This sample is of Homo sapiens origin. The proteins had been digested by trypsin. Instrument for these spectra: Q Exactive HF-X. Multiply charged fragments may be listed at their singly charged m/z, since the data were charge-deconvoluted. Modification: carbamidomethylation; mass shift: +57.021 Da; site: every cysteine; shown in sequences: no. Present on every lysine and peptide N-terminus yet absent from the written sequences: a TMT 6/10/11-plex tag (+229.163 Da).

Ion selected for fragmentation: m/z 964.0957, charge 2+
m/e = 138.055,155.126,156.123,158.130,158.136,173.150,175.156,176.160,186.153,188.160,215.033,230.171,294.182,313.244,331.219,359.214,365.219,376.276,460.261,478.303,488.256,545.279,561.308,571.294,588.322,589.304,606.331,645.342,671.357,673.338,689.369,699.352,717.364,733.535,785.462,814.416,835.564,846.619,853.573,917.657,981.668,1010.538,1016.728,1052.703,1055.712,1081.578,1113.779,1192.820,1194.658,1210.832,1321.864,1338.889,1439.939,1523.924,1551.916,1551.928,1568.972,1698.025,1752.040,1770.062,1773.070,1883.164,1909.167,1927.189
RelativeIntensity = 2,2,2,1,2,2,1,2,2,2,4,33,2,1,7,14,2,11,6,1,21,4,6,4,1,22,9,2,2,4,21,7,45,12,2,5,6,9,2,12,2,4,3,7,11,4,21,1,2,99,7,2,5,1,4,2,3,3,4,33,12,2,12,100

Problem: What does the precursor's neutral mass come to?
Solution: The value is 1926.177 Da, the product of (m/z − 1.00728) and 2.

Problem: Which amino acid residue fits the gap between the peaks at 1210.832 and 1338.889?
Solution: Spacing 128.057 -> glutamine (Q), residue mass 128.059.

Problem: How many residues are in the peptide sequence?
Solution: Length: 11 residues.

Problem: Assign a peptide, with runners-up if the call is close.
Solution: EETQPPVALKK
Match confidence: confident

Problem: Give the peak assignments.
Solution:
376.28  y(1)+
733.54  y(2)+
846.62  y(3)+
917.66  y(4)+
1016.73  y(5)+
1113.78  y(6)+
1210.83  y(7)+
1338.89  y(8)+
1439.94  y(9)+
1568.97  y(10)+
359.21  b(1)+
488.26  b(2)+
589.30  b(3)+
717.36  b(4)+
814.42  b(5)+
1010.54  b(7)+
1081.58  b(8)+
1194.66  b(9)+
1551.92  b(10)+
1321.86  y(8)-NH3+
571.29  b(3)-H2O+
699.35  b(4)-H2O+
331.22  a(1)+
460.26  a(2)+
561.31  a(3)+
689.37  a(4)+
1523.92  a(10)+
1927.19  precursor+
294.18  int. PPV
365.22  int. PPVA
478.30  int. PPVAL
835.56  int. PPVALK
230.17  cleaved tag